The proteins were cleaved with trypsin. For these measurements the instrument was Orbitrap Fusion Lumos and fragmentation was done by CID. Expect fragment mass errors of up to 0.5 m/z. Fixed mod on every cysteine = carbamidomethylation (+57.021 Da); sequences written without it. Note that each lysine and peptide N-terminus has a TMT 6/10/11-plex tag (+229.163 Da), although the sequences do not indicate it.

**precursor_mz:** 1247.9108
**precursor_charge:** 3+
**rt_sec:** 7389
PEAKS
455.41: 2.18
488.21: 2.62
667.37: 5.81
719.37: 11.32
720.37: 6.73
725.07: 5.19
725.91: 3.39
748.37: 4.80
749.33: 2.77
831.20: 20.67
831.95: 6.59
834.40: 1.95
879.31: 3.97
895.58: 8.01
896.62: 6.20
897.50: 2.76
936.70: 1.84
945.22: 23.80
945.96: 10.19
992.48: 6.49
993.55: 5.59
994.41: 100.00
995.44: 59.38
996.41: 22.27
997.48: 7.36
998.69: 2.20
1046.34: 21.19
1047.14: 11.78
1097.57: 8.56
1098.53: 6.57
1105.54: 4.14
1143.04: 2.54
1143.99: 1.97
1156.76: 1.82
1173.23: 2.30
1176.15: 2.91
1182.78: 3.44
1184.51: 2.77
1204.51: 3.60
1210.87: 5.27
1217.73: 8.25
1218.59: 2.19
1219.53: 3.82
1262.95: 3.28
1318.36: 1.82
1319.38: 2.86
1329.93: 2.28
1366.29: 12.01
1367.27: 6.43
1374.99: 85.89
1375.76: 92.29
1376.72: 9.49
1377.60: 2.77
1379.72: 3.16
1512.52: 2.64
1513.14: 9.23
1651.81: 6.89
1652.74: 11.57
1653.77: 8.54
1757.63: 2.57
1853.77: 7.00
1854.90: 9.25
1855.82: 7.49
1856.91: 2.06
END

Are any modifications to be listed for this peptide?
No, nothing to report.

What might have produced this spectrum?
EEMEMDPKPDLDSDSWCLLGTDSCRPSL
Confidence: very strong, 99%

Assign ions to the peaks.
b6 at 994.41, b19^2 at 1375.76, y22^2 at 1374.99, b6 13C at 995.44, b12^2 at 945.22, b14^2 at 1046.34, b10^2 at 831.20, y6 at 719.37, y16 13C at 1854.90, y16 at 1853.77, y14 at 1651.81, y9 at 992.48, b8^2 at 725.07, b4 at 748.37, y10 at 1105.54, b5 at 879.31, b16^2 at 1182.78, b18^2 at 1319.38, b4 13C at 749.33, b22^2 at 1512.52, b2 at 488.21, y7 at 834.40

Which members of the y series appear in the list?
y6, y7, y9, y10, y14, y16 and y22.

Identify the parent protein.
Serine/threonine-protein kinase Nek9 (NEK9, Q8TD19), residues 952 to 979.

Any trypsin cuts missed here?
No missed cleavages.